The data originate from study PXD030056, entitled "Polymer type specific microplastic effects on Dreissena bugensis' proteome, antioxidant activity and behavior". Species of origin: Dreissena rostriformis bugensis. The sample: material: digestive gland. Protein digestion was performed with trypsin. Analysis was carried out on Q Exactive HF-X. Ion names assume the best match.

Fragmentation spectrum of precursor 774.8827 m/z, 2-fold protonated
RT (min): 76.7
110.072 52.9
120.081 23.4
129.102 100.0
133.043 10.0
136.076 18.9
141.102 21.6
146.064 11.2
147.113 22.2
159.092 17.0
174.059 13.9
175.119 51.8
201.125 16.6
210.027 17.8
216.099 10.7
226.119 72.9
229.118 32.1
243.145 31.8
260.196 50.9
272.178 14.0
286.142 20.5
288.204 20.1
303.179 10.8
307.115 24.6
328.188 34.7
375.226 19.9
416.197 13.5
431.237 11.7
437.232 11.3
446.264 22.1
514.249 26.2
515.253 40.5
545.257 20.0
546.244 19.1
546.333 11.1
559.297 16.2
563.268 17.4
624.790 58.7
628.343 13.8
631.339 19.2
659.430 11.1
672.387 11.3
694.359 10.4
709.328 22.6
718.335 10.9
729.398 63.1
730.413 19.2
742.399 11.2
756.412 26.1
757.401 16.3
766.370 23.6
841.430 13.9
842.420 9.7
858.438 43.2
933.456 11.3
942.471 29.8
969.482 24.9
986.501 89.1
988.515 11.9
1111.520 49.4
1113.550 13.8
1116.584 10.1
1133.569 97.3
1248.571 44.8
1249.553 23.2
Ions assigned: y1 175.119; y2 303.179; y3 431.237; y4 559.297; y5 672.387; y6 729.398; y7 858.438; y8 986.501; y9 1133.569; y10^2+ 631.339; b1 174.059; b3 416.197; b4 563.268; y7-NH3 841.430; y8-NH3 969.482; b4-H2O 545.257; b4-NH3 546.244; a1 146.064; prec-NH3^2+ 766.370; Imm-F 120.081
What it could be:
  [Acetyl]-MNKFQEGLQQQR [0.99]
Modifications: acetylation on the N-terminus; Chemical formula: C65H105N21O21S; Monoisotopic mass: 1547.7515 Da; Error: -0.4 ppm; Share of listed intensity explained: 35%; Precursor neutral mass: 1547.751 Da; Order taken from the database: none